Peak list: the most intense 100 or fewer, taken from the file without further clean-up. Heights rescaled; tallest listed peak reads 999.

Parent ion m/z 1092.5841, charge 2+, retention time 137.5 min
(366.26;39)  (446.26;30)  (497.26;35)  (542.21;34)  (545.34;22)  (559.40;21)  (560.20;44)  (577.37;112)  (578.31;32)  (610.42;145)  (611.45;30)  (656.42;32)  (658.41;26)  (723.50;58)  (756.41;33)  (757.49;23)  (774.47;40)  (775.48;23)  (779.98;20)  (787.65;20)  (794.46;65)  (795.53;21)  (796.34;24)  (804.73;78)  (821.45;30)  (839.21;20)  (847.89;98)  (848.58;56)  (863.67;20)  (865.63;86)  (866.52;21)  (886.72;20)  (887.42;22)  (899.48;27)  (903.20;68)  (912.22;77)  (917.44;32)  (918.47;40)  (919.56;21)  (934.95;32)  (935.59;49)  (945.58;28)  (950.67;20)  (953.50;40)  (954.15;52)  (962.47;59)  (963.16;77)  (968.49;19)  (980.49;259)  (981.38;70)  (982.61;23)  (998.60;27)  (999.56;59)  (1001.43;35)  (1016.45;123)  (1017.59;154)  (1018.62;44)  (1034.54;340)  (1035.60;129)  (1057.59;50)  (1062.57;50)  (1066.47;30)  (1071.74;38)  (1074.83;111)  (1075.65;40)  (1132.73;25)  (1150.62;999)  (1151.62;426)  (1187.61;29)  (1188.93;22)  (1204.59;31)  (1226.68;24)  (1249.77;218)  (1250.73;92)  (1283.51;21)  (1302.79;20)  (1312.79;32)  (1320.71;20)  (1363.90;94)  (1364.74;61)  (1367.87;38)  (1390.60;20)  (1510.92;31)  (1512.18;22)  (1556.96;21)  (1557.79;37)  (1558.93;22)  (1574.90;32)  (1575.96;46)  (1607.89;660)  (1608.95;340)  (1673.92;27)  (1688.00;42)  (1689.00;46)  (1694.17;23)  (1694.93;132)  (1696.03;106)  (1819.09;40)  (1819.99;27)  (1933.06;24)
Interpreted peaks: 366.26 = y3, 497.26 = y4, 610.42 = y5, 723.50 = y6, 794.46 = y7, 865.63 = y8, 980.49 = y9, 1150.62 = y11, 1249.77 = y12, 1363.90 = y13, 1510.92 = y14, 1607.89 = y15, 1694.93 = y16, 847.89 = y16^2, 577.37 = b5, 821.45 = b7, 935.59 = b8, 1034.54 = b9, 1204.59 = b11, 1390.60 = b13, 1574.90 = b15, 1688.00 = b16, 1819.09 = b17, 1933.06 = b18, 1132.73 = y11-H2O, 559.40 = b5-H2O, 656.42 = b6-H2O, 917.44 = b8-H2O, 918.47 = b8-NH3, 1016.45 = b9-H2O, 1017.59 = b9-NH3, 1187.61 = b11-NH3, 1302.79 = b12-NH3, 1557.79 = b15-NH3, 578.31 = b5+i, 611.45 = y5+i, 795.53 = y7+i, 866.52 = y8+i, 919.56 = b8-NH3+i, 981.38 = y9+i, 1018.62 = b9-NH3+i, 1035.60 = b9+i, 1151.62 = y11+i, 1250.73 = y12+i, 1364.74 = y13+i, 1558.93 = b15-NH3+i, 1608.95 = y15+i, 1689.00 = b16+i, 1696.03 = y16+i, 1819.99 = b17+i
Candidates: {"FITQSPFNVGIDAAILMNPK(+8.01)": "99%"}
Mods: a heavy SILAC label on K20 | Error: -0.2 ppm | Intensity explained: 76% | Protein: Glycine--tRNA ligase (glyQS, A6QHA8) | Residues: 53-72 | Organism: Staphylococcus aureus | Measured neutral mass: 2183.154 Da | Order not shown by the fragments: F1-Q4, G10-I11, P19-K20

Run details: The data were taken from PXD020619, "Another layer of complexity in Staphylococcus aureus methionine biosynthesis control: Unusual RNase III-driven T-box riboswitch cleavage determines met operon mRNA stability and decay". Sample: Staphylococcus aureus subsp. aureus str. Newman. Enzyme: trypsin. Fragmentation | CID. MS2 resolution: low (0.5 m/z tolerance).